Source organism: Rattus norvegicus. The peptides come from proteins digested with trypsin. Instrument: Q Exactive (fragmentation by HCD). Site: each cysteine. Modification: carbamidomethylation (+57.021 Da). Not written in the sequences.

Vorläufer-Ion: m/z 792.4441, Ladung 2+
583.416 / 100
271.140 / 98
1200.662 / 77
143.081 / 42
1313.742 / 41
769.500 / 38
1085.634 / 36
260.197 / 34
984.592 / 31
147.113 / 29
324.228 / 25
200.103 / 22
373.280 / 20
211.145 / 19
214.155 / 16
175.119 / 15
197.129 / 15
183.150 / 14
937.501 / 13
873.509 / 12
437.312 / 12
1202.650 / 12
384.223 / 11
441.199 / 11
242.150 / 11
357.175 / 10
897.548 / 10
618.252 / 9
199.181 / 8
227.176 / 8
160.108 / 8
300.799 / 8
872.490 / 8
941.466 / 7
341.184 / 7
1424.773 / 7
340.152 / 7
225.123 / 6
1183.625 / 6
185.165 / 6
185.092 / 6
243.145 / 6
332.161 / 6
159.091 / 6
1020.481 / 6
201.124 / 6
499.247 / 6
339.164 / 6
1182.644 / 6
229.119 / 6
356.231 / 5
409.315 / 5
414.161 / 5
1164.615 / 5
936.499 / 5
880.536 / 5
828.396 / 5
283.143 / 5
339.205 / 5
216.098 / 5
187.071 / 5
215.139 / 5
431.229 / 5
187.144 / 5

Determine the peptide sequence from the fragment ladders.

The uncharged mass of the precursor at m/z 792.4441 (2+) is 1582.874 Da.

Stepping through the y ions from the C-terminus, beginning from water plus a proton (19.018):
y1 147.113: +128.095 = K
y2 260.197: +113.084 = L/I
y3 373.280: +113.083 = L/I
y5 583.416: +210.136 = a gap, perhaps L/I + P
y6 769.500: +186.084 = W
y7 897.548: +128.048 = Q
y8 984.592: +87.044 = S
y9 1085.634: +101.042 = T
y10 1200.662: +115.028 = D
y11 1313.742: +113.080 = L/I
From the final y ion to the whole peptide (MH+): 270.14 = a gap, perhaps N + R

b series, N-terminal end first, starting from the mass of a proton (1.007):
b2 143.081: +142.074 = maybe A + A
b3 271.140: +128.059 = Q
b4 384.223: +113.083 = L/I
b5 499.247: +115.024 = D

Together the steps give <gap 142.074>QLDTSQW<gap 210.136>LLK, with each open stretch written as its mass. Any L could be I.

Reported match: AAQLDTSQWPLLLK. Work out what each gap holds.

AA accounts for the 142.074 gap (calc. 142.074).
PL accounts for the 210.136 gap (calc. 210.137).
Calculated mass 1582.872 Da; observed 1582.874 Da.

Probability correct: 99%
Fragment annotation: 143.081 -> b2, 147.113 -> y1, 159.091 -> immonium W, 183.150 -> internal PL-CO, 199.181 -> internal LL-CO, 200.103 -> internal AQ, 201.124 -> internal LD-CO, 211.145 -> internal PL, 214.155 -> internal QL-CO, 216.098 -> internal SQ, 227.176 -> internal LL, 229.119 -> internal LD, 242.150 -> internal QL, 243.145 -> a3, 260.197 -> y2, 271.140 -> b3, 324.228 -> internal PLL, 356.231 -> a4, 357.175 -> internal QLD, 373.280 -> y3, 384.223 -> b4, 437.312 -> internal PLLL, 499.247 -> b5, 583.416 -> y5, 769.500 -> y6, 880.536 -> y7-NH3, 897.548 -> y7, 984.592 -> y8, 1085.634 -> y9, 1182.644 -> y10-H2O, 1183.625 -> y10-NH3, 1200.662 -> y10, 1313.742 -> y11, 1424.773 -> y12-NH3